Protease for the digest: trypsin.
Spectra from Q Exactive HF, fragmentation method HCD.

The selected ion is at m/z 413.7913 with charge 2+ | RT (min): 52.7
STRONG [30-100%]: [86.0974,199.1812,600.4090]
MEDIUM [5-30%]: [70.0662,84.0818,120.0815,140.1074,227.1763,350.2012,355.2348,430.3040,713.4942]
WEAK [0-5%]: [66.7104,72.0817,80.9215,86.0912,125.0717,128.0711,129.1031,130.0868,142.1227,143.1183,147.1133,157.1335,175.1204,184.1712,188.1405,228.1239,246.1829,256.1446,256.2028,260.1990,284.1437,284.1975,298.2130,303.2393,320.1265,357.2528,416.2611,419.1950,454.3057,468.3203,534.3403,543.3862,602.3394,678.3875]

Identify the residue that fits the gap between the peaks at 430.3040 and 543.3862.
The gap amounts to 113.0822; the matching residue is leucine or isoleucine (L/I) at residue mass 113.0841.

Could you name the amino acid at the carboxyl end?
Residue: lysine (K).

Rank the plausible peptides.
LLGLK[Propionyl]VK - 90%

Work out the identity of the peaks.
147.1133 y1+, 246.1829 y2+, 430.3040 y3+, 543.3862 y4+, 600.4090 y5+, 713.4942 y6+, 357.2528 y6++, 227.1763 b2+, 284.1975 b3+, 129.1031 y1-H2O+, 130.0868 y1-NH3+, 199.1812 a2+, 256.2028 a3+, 298.2130 LK[Propionyl] internal, 355.2348 GLK[Propionyl] internal, 454.3057 GLK[Propionyl]V internal, 468.3203 LGLK[Propionyl] internal, 72.0817 imm. V, 84.0818 imm. K-NH3, 86.0974 imm. L/I

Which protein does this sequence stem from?
Ubiquitin-like domain-containing CTD phosphatase 1 (UBLCP1, Q8WVY7), residues 45 to 51; number of other genes with the same peptide: 1.

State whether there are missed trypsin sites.
None were missed.

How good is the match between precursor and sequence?
The calculated value is m/z 413.7917, and the resulting error is -0.9 ppm.

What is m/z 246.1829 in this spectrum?
That's y2+ at m/z 246.1829, in other words the last 2 residues (VK), charge 1+.